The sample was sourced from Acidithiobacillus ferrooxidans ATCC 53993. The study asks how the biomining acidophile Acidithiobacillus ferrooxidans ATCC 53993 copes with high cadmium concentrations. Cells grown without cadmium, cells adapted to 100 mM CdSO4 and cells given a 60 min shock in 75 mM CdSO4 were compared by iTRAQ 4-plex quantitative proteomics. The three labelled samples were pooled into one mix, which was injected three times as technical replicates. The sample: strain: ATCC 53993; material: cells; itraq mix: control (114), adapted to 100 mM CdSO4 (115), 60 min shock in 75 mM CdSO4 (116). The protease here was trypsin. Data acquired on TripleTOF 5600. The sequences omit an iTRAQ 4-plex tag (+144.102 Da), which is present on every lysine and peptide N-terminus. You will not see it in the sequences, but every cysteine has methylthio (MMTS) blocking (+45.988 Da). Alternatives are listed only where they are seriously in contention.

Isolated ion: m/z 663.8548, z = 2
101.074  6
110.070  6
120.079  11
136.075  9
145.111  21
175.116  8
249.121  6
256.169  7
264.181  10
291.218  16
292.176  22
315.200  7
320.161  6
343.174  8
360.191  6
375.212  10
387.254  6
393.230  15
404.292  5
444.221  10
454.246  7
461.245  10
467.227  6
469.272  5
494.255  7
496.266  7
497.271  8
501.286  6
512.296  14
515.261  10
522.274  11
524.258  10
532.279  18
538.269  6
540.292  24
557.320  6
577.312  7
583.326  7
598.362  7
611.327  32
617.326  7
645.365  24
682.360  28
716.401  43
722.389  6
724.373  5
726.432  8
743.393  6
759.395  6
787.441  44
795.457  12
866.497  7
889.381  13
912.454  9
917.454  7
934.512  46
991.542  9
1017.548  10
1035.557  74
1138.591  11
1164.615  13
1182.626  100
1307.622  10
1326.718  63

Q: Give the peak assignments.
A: y1 = 175.116; y4 = 461.245; y5 = 532.279; y6 = 645.365; y7 = 716.401; y8 = 787.441; y9 = 934.512; y10 = 1035.557; b1 = 292.176; b2 = 393.230; b3 = 540.292; b4 = 611.327; b5 = 682.360; b6 = 795.457; b7 = 866.497; y3-NH3 = 343.174; y4-NH3 = 444.221; y5-NH3 = 515.261; y10-H2O = 1017.548; b2-H2O = 375.212; b3-H2O = 522.274; a1 = 264.181; a3 = 512.296; precursor = 1326.718; TF internal = 249.121; TFA internal = 320.161; imm(F) = 120.079

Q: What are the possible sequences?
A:
1. FTFAALATQGR | 0.99

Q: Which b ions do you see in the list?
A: b1, b2, b3, b4, b5, b6 and b7.